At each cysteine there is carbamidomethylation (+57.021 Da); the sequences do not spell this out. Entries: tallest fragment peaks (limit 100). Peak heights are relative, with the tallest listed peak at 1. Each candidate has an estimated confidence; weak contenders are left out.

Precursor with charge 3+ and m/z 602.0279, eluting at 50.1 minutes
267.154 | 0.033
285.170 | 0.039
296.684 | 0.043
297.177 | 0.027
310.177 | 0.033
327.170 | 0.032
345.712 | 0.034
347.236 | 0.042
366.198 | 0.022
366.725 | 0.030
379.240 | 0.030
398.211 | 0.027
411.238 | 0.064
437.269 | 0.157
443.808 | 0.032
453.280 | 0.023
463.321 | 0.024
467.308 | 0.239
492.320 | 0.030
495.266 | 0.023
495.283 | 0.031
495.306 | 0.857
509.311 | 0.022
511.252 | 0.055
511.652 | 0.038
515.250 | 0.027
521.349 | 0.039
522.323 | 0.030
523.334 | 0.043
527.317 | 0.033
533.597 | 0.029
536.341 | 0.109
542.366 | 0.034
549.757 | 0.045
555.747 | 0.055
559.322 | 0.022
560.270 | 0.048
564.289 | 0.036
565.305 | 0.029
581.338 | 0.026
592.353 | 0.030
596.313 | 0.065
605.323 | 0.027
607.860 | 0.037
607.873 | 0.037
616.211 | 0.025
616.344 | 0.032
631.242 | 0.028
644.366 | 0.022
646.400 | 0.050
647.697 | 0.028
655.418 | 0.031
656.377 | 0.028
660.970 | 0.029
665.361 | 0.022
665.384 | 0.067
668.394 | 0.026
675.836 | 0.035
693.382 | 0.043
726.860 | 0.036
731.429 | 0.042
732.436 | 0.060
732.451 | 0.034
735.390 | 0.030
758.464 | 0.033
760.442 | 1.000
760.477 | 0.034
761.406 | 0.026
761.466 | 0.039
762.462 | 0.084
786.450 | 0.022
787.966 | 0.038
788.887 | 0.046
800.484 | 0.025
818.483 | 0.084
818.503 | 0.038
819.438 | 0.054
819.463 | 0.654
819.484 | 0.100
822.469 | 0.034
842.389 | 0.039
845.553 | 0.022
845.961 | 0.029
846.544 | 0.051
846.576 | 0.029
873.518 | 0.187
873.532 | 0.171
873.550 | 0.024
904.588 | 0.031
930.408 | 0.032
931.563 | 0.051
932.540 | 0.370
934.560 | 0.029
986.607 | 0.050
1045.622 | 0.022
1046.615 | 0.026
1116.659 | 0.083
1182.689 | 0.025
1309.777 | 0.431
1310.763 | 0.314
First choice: RGAPIPPAILGPQLLYK
How sure: strong
Mods: none
Chemical formula: C86H142N22O20
Monoisotopic mass: 1803.0771 Da
Error: -8.4 ppm
Bonds covered: 9 of 16
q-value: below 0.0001
Precursor neutral mass: 1803.062 Da
Peaks accounted for: 267.154 -> b3-H2O, 285.170 -> b3, 296.684 -> b6^2, 310.177 -> y2, 437.269 -> b9^2, 467.308 -> a5, 492.320 -> int PPAIL, 495.306 -> b5, 522.323 -> b11^2, 536.341 -> y4, 592.353 -> b6, 732.451 -> a8, 760.442 -> b8, 760.477 -> y14^2, 761.466 -> y6, 818.483 -> y7, 873.532 -> b9, 931.563 -> y8, 986.607 -> b10, 1309.777 -> y12

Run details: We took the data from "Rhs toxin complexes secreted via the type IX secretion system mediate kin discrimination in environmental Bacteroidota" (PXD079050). Species: Chryseobacterium nematophagum. Conditions of this sample: material: culture supernatant (secreted proteins); genotype: wild type; time: overnight culture; extract: TCA precipitation. The sample was digested using trypsin. Mass spectrometer used: timsTOF HT.